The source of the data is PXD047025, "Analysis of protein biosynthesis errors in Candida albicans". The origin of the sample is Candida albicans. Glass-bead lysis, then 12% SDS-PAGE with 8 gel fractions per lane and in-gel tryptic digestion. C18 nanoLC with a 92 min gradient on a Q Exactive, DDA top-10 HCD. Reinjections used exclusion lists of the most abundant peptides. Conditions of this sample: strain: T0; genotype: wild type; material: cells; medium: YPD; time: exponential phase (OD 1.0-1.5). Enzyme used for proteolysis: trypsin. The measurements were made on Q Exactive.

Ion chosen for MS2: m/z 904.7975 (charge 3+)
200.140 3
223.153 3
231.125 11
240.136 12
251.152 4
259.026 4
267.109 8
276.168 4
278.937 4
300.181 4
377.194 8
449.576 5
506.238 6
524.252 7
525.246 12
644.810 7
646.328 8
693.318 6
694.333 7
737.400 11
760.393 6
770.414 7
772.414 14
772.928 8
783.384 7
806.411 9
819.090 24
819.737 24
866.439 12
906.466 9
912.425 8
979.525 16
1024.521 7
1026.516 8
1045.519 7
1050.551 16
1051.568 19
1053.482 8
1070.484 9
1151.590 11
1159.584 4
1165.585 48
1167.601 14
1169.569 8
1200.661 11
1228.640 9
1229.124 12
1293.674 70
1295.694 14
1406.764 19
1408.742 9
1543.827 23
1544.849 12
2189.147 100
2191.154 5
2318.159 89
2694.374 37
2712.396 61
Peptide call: EKHEGGFD(+57.02)LVHIKDALENTFVTR - 70%
Matched peaks:
* 276.17 = y2
* 737.40 = y6
* 866.44 = y7
* 979.53 = y8
* 1050.55 = y9
* 1165.59 = y10
* 1293.67 = y11
* 1406.76 = y12
* 1543.83 = y13
* 772.41 = y13++
* 2189.15 = y19
* 2318.16 = y20
* 1159.58 = y20++
* 819.09 = y21+++
* 524.25 = b4
* 1070.48 = b9
* 1169.57 = b10
* 1045.52 = b18++
* 240.14 = b2-H2O
* 377.19 = b3-H2O
* 506.24 = b4-H2O
* 1053.48 = b9-NH3
* 644.81 = b11-H2O++
* 251.15 = int. HI
* 267.11 = int. HE